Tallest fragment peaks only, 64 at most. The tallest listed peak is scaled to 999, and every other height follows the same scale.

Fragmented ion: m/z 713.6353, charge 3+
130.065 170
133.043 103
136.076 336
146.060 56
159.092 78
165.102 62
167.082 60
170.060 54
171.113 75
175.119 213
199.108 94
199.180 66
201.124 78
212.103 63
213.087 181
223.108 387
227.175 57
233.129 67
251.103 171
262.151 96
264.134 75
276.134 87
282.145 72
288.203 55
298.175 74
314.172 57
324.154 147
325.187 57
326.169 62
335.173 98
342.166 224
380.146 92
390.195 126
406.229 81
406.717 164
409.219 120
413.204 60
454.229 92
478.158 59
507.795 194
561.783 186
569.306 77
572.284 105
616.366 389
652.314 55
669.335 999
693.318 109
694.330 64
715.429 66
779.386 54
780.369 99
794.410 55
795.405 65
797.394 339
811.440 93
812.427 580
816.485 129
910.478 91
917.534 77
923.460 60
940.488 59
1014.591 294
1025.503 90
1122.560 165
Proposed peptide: SYEC(+57.02)TTDC(+57.02)PN(+0.98)LQPYFSR
Assignment confidence: 99%
Lower-ranked matches: nothing close
Mods: carbamidomethylation on C4, carbamidomethylation on C8 and deamidation on N10
Formula: C91H131N23O33S2
Calculated monoisotopic mass: 2137.8721 Da
Cleavages seen: 11 of 16
Neutral mass: 2137.884 Da
Residues the ladder does not order: S1-Y2, C4-C8
Fragment annotation: imm. C(cam) at 133.043 | imm. Y at 136.076 | y1 at 175.119 | internal PN(+0.98) at 213.087 | a2 at 223.108 | b2 at 251.103 | y2 at 262.151 | y5-H2O(2+) at 326.169 | y5(2+) at 335.173 | b3 at 380.146 | y6-H2O(2+) at 390.195 | y3 at 409.219 | internal PN(+0.98)LQ at 454.229 | internal C(+57.02)TTD at 478.158 | y9(2+) at 561.783 | y4 at 572.284 | y5-NH3 at 652.314 | y5 at 669.335 | y6-H2O at 779.386 | y6-NH3 at 780.369 | y6 at 797.394 | y7 at 910.478 | y8 at 1025.503 | y9 at 1122.560

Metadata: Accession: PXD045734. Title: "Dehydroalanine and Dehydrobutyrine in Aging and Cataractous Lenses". Source species: Homo sapiens. The study quantifies dehydroalanine and dehydrobutyrine modifications on human lens proteins as a function of donor age and age-related nuclear cataract. Lenses from donors of different age groups, with or without cataract, were dissected into regions and fractionated by solubility before label-free proteomics. Sample details: material: lens fiber cells; extract: urea-insoluble fraction; lens region: outer nucleus. Enzymatic digestion was performed using trypsin. Which instrument and fragmentation? Q Exactive and HCD.